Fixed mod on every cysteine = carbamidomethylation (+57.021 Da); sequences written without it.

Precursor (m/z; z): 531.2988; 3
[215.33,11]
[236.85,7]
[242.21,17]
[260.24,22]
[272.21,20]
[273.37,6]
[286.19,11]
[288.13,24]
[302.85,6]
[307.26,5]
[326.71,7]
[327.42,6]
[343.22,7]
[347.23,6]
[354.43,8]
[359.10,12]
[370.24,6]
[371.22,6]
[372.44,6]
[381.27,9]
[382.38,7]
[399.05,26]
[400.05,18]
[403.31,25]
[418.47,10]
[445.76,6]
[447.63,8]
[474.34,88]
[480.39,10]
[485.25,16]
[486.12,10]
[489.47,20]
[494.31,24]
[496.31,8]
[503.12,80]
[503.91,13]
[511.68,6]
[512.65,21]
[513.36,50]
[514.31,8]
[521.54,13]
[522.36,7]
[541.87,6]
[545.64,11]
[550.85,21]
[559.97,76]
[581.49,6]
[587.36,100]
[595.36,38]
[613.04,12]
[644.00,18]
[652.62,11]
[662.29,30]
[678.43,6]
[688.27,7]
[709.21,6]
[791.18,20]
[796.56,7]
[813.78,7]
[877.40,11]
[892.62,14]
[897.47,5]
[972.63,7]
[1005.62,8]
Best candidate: LKQEYETLLADIR
Match confidence: 99%
Modifications: none; Calculated mass: 1590.8617 Da; Share of listed intensity explained: 50%; Backbone bonds with an ion: 8 of 12; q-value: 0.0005; From protein: ATP synthase subunit b (atpF_2, A0A1F2PGY2); Organism: Acetobacterium wieringae; Neutral mass: 1590.875 Da
Peaks accounted for:
242.21 → b2
288.13 → y2
370.24 → b3
403.31 → y3
474.34 → y4
503.12 → b8++
550.85 → b9-H2O++
559.97 → b9++
587.36 → y5
595.36 → b10++
644.00 → b11-H2O++
662.29 → b5
892.62 → b7
1005.62 → b8

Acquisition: The study's record names Acetobacterium wieringae and Anaerotignum neopropionicum DSM 3847. Sample conditions: strain: Acetobacterium wieringae strain JM + Anaerotignum neopropionicum DSM 3847; material: cell pellet; treatment: carbon monoxide with 20 mM acetate; medium: basal medium with 1 mM formate, 0.1 g/L yeast extract, 20 mM acetate, CO/N2/CO2 (50:30:20) headspace; time: day 15; extract: SDS lysate, in-gel trypsin digest; fraction: gel slice 3. Digestion of the proteins employed trypsin. Instrument: LTQ Orbitrap (fragmentation by CID). Low-resolution MS/MS; allow 0.5 m/z on fragment masses.